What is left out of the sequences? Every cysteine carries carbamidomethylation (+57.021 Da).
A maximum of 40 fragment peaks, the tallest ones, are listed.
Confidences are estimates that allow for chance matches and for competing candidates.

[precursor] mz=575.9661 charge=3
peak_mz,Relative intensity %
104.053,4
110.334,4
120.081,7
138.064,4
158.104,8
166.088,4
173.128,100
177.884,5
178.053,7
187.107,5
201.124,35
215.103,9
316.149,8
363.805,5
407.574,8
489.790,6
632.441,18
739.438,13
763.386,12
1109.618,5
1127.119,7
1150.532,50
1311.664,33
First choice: TVDVSDMGPSHIINIK - 0.90
Mods: none
Elemental formula: C74H124N20O25S
Calculated monoisotopic mass: 1724.8767 Da
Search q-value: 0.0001
Source protein: DNA-directed RNA polymerase III subunit RPC4 (POLR3D, P05423)
Residues: 126-141
Species: Homo sapiens
Stretches of unproven order: T1-V2, S5-D6, G8-K16
Peak assignments: 104.053: M immonium; 173.128: a_2; 187.107: int. VS; 201.124: b_2; 215.103: int. VD; 316.149: b_3; 489.790: y_9(2+); 763.386: y_14(2+); 1109.618: y_10; 1311.664: y_12

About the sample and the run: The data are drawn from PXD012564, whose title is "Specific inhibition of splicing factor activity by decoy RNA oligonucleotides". Sample organism: Homo sapiens. Sample details: strain: HEK293; material: nuclear extract; extract: biotinylated RNA oligonucleotide pull-down. Digestion was done with trypsin. Recorded on Q Exactive. The peak lists were processed by MaxQuant, which moves fragments of known charge to their 1+ m/z.